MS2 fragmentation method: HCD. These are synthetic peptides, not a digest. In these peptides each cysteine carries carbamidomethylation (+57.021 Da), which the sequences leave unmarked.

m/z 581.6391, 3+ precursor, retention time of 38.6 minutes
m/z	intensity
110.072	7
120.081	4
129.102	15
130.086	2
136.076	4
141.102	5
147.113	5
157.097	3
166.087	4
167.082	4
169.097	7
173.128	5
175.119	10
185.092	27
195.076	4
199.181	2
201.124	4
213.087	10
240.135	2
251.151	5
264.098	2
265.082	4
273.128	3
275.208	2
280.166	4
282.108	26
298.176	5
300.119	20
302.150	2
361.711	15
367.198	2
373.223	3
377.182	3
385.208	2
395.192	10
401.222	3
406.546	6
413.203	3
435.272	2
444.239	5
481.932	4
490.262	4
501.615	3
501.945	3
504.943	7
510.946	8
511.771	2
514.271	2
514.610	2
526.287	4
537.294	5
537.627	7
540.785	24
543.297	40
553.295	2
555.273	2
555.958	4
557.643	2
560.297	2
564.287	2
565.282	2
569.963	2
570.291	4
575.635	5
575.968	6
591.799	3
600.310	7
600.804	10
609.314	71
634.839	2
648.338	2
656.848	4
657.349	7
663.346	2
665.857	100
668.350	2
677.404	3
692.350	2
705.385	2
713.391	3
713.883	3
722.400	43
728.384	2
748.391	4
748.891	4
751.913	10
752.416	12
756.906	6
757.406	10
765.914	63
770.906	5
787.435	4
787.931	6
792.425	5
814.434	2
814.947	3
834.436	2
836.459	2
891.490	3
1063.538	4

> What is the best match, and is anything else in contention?
DPSILHTQEMRFLR [firm, 99%]

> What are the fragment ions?
immonium H 110.07, immonium F 120.08, int SI-CO 173.13, y1 175.12, a2 185.09, b2-H2O 195.08, int SI 201.12, b2 213.09, int LH 251.15, int PSI-H2O 280.17, b3-H2O 282.11, int PSI 298.18, b3 300.12, y5++ 361.71, a4 385.21, b4-H2O 395.19, b4 413.20, y3 435.27, y11+++ 481.93, y7++ 490.26, y12+++ 510.95, b5 526.29, y8++ 540.79, y13+++ 543.30, prec-H2O+++ 575.64, prec-NH3+++ 575.97, y9-H2O++ 600.31, y9-NH3++ 600.80, y9++ 609.31, y10-H2O++ 656.85, y10-NH3++ 657.35, b6 663.35, y10++ 665.86, y5-NH3 705.39, y11-H2O++ 713.39, y11-NH3++ 713.88, y12-H2O++ 756.91, y12-NH3++ 757.41, y12++ 765.91, y13++ 814.43, y6-NH3 834.44, y8-NH3 1063.54